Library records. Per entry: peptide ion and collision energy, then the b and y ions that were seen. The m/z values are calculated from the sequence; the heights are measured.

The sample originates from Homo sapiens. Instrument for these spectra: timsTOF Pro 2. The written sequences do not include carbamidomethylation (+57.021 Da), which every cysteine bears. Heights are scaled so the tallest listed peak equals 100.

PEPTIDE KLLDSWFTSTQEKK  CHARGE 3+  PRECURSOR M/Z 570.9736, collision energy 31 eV
275.208(14) y2+
317.182(16) y5++
404.250(14) y3+
411.222(61) y7++
470.297(15) b4+
484.756(100) y8++
557.329(76) b5+
577.796(54) y9++
633.357(65) y5+
720.389(34) y6+
743.409(93) b6+
821.436(14) y7+
890.477(65) b7+
1241.616(31) y10+
1356.643(14) y11+

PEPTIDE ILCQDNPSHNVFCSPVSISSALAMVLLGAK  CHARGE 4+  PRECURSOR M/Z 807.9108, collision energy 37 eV
275.171(60) y3+
387.206(59) b3+
388.255(54) y4+
458.288(55) y9++
501.340(50) y5+
515.265(27) b4+
590.264(40) b10++
600.408(70) y6+
630.292(30) b5+
639.798(67) b11++
731.448(72) y7+
744.334(15) b6+
778.958(15) y16++
793.348(8) b13++
802.486(100) y8+
836.864(19) b14++
841.387(19) b7+
885.390(28) b15++
915.570(40) y9+
928.419(28) b8+
934.925(23) b16++
978.441(7) b17++
986.607(43) y10+
1034.983(18) b18++
1073.639(8) y11+
1078.499(22) b19++
1160.671(48) y12+
1179.521(52) b10+
1249.594(7) b23++
1273.755(10) y13+
1278.590(7) b11+
1360.787(17) y14+
1425.658(14) b12+
1585.689(19) b13+
1672.721(15) b14+

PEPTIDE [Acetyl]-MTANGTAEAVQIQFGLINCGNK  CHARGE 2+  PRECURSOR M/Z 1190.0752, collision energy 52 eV
275.106(44) b2+
318.177(53) y3+
346.143(55) b3+
460.186(34) b4+
478.208(32) y4+
517.208(45) b5+
592.251(100) y5+
618.255(94) b6+
689.292(19) b7+
705.335(10) y6+
818.335(37) b8+
818.419(44) y7+
875.440(28) y8+
889.372(46) b9+
988.440(61) b10+
1022.509(36) y9+
1116.499(35) b11+
1150.567(23) y10+
1229.583(9) b12+
1263.651(55) y11+
1391.710(18) y12+
1490.778(9) y13+
1504.710(11) b14+
1561.816(10) y14+
1690.858(25) y15+

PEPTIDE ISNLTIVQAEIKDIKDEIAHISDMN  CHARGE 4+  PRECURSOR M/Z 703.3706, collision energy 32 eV
264.101(100) y2+
315.166(64) b3+
529.298(85) b5+
871.443(19) y15++
971.483(68) y17++
1035.512(87) y18++
1069.589(49) b10+
1192.112(96) y21++
1628.795(42) y14+

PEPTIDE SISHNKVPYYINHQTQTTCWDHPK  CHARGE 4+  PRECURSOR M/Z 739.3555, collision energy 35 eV
244.166(61) y2+
381.224(100) y3+
383.714(14) b7++
421.684(13) y6++
425.214(6) b4+
472.208(20) y7++
496.251(25) y4+
513.772(16) b9++
539.257(24) b5+
595.304(20) b10++
651.846(6) b11++
667.352(35) b6+
682.331(19) y5+
708.867(38) b12++
766.421(15) b7+
777.397(13) b13++
826.865(26) y13++
841.426(13) b14++
842.361(38) y6+
863.473(24) b8+
883.407(16) y14++
891.950(28) b15++
943.409(37) y7+
964.939(7) y15++
1026.537(27) b9+
1044.457(14) y8+
1046.471(7) y16++
1094.997(55) y17++
1137.042(34) b19++
1189.600(8) b10+
1265.600(7) y20++
1273.563(28) y10+
1287.595(17) b21++
1401.622(13) y11+

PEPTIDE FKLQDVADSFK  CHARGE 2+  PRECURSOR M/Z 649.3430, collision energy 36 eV
276.171(80) b2+
294.181(23) y2+
381.213(100) y3+
389.255(9) b3+
496.240(24) y4+
517.313(41) b4+
567.277(67) y5+
632.340(45) b5+
666.346(47) y6+
731.409(26) b6+
781.373(36) y7+
909.431(25) y8+
1004.505(28) b9+
1022.515(96) y9+